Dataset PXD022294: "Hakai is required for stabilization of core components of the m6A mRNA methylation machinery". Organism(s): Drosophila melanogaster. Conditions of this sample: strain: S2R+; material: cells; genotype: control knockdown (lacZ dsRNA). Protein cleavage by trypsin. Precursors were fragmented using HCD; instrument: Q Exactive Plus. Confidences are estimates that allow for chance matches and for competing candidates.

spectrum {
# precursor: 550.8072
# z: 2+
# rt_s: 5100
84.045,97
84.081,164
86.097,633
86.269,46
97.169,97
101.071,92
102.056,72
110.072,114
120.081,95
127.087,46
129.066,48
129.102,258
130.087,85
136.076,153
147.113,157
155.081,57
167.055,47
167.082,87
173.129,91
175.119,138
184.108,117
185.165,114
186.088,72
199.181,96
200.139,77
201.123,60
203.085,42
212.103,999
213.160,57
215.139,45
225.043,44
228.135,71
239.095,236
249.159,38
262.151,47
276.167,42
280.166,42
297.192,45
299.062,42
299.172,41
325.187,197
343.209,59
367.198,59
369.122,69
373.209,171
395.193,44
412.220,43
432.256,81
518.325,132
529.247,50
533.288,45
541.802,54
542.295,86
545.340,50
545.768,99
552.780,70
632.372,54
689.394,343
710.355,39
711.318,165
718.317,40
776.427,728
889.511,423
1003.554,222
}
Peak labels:
212.103,b2
776.427,y8
86.097,imm. L/I
889.511,y9
689.394,y7
1003.554,y10
325.187,b3
175.119,y1
184.108,a2
173.129,int IS-CO
542.295,p-NH3++
432.256,y4
200.139,int NI-CO
228.135,int NI
201.123,int IS
343.209,y3-H2O
632.372,y6
541.802,p-H2O++
545.340,y5
262.151,y2
297.192,a3
395.193,b4-NH3
412.220,b4
Potential peptides:
#1 PNISGSLAVSR: 0.99
Modified residues: none
Formula: C46H81N15O16
Monoisotopic mass: 1099.5986 Da
Precursor error: +1.2 ppm
Explained intensity: 57%
Bonds covered: 9 of 10
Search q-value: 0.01
Organism: Drosophila melanogaster
Neutral mass: 1099.600 Da
Stretches of unproven order: A8-V9